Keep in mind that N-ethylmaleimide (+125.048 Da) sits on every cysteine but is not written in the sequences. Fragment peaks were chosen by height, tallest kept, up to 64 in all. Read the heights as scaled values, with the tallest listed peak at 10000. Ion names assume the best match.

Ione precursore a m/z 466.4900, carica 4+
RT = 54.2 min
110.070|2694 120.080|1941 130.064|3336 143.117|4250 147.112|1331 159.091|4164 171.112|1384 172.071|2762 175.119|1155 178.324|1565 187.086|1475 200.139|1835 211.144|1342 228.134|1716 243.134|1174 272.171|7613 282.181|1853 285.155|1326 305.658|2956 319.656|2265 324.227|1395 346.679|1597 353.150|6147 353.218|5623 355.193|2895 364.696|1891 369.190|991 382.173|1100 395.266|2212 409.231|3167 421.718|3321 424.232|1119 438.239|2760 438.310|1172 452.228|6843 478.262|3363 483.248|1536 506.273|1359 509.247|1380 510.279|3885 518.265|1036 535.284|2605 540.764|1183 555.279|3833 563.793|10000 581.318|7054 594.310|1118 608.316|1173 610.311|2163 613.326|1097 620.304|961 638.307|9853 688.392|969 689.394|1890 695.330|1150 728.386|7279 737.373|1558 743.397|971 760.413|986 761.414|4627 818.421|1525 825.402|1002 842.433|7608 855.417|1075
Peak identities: 175.12 y1 | 272.17 y2 | 409.23 y3 | 510.28 y4 | 581.32 y5 | 728.39 y6 | 364.70 y6++ | 842.43 y7 | 421.72 y7++ | 478.26 y8++ | 535.28 y9++ | 563.79 y10++ | 613.33 y11++ | 452.23 b5 | 638.31 b6 | 319.66 b6++ | 737.37 b7 | 369.19 b7++ | 825.40 y7-NH3 | 555.28 y10-NH3++ | 620.30 b6-H2O | 424.23 a5 | 610.31 a6 | 172.07 internal GN | 200.14 internal NL-CO | 228.13 internal NL | 285.16 internal GNL | 110.07 imm(H) | 120.08 imm(F) | 159.09 imm(W)
Rank 1: SAHGVWVGNLNFATHPR
Conf.: confident, 99%
Modified residues: none | Elemental formula: C84H123N27O22 | Precursor error: -1.4 ppm | Share of listed intensity explained: 61% | Backbone bonds with an ion: 12 of 16 | Measured neutral mass: 1861.931 Da

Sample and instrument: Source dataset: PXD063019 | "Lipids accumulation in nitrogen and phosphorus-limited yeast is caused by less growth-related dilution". Species listed for the study: Yarrowia lipolytica and Rhodotorula toruloides. Conditions of this sample: strain: IFO0880; material: cells; method: label-free data-dependent acquisition, Orbitrap Fusion Lumos. Proteins were digested with trypsin. Ions fragmented via HCD.